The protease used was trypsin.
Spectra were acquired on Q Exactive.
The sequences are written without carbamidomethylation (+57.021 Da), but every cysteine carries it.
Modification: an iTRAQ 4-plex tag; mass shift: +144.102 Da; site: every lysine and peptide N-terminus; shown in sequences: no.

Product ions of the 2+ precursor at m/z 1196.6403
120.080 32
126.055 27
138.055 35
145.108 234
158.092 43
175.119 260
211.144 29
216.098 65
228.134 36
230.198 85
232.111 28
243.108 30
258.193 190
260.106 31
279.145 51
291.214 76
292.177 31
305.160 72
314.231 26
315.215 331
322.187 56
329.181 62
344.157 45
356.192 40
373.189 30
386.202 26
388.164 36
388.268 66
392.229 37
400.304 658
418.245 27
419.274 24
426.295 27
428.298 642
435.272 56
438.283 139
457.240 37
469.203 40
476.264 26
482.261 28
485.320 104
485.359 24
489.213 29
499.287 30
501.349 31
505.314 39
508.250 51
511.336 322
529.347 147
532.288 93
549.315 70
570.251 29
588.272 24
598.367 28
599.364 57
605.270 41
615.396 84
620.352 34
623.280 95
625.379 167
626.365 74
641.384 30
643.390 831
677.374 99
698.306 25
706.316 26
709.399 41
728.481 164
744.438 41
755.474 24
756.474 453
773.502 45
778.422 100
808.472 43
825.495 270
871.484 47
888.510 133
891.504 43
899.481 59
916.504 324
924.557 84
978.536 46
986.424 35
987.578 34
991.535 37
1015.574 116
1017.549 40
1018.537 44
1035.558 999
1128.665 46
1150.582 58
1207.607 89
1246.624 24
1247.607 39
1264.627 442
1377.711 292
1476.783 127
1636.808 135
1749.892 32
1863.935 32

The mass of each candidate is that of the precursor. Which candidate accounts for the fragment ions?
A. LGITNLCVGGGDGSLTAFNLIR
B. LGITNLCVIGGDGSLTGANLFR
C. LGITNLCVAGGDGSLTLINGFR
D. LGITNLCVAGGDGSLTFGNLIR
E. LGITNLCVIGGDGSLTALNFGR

Final answer: B, LGITNLCVIGGDGSLTGANLFR. Count of matched b and y ions: 14 for A, 27 for B, 15 for C, 14 for D and 23 for E.

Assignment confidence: high
Assignments: 120.08 = immonium F | 145.11 = tag ion | 158.09 = y1-NH3 | 175.12 = y1 | 216.10 = internal TN | 228.13 = internal NL | 230.20 = a1 | 232.11 = internal CV-CO | 243.11 = internal GAN | 258.19 = b1 | 260.11 = internal CV | 305.16 = y2-NH3 | 315.22 = b2 | 322.19 = y2 | 329.18 = internal ITN | 344.16 = internal TGAN | 356.19 = internal GANL | 373.19 = internal LCV | 386.20 = internal GITN | 388.16 = internal NLC | 400.30 = a3 | 418.25 = y3-NH3 | 428.30 = b3 | 435.27 = y3 | 489.21 = internal TNLC | 501.35 = a4 | 511.34 = b4-H2O | 529.35 = b4 | 532.29 = y4-NH3 | 549.32 = y4 | 615.40 = a5 | 620.35 = y5 | 625.38 = b5-H2O | 626.37 = b5-NH3 | 643.39 = b5 | 677.37 = y6 | 728.48 = a6 | 756.47 = b6 | 778.42 = y7 | 888.51 = a7 | 891.50 = y8 | 899.48 = b7-NH3 | 916.50 = b7 | 978.54 = y9 | 987.58 = a8 | 1015.57 = b8 | 1017.55 = y10-H2O | 1018.54 = y10-NH3 | 1035.56 = y10 | 1128.67 = b9 | 1150.58 = y11 | 1207.61 = y12 | 1246.62 = y13-H2O | 1247.61 = y13-NH3 | 1264.63 = y13 | 1377.71 = y14 | 1476.78 = y15 | 1636.81 = y16 | 1749.89 = y17 | 1863.94 = y18